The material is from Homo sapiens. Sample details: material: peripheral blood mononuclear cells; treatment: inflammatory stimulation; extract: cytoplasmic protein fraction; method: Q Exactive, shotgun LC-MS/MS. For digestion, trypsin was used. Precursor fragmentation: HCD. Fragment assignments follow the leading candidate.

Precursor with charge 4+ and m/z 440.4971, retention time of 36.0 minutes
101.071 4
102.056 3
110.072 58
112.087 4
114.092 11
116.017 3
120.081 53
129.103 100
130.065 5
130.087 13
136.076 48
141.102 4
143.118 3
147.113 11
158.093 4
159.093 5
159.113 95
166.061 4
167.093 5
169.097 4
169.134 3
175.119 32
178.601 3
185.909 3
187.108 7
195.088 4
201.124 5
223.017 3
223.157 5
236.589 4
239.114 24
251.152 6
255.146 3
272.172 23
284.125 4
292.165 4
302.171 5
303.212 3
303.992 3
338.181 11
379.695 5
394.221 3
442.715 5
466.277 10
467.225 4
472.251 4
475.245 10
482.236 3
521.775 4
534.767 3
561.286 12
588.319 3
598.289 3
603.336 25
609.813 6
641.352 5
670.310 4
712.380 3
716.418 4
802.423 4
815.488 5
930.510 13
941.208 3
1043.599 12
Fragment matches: 147.11 [y1], 303.21 [y2], 466.28 [y3], 603.34 [y4], 302.17 [y4(2+)], 716.42 [y5], 815.49 [y6], 930.51 [y7], 1043.60 [y8], 394.22 [y9(3+)], 641.35 [y10(2+)], 187.11 [b2], 129.10 [y1-H2O], 130.09 [y1-NH3], 169.10 [b2-H2O], 159.11 [a2], 223.16 [int HI-CO], 239.11 [int TH], 251.15 [int HI], 292.17 [int YK], 467.23 [int THID], 110.07 [Imm-H], 112.09 [Imm-R-NH3], 136.08 [Imm-Y]
Best candidate: SVYKTHIDVIHYRK (0.99)
Formula: C81H127N23O21
Theoretical neutral mass: 1757.9577 Da
Share of listed intensity explained: 63%
Bonds covered: 11 of 13
From protein: DNA replication licensing factor MCM4 (MCM4, P33991)
Position in protein: 410-423
Taxon: Homo sapiens
Neutral mass: 1757.959 Da
Stretches of unproven order: S1-V2, Y3-K4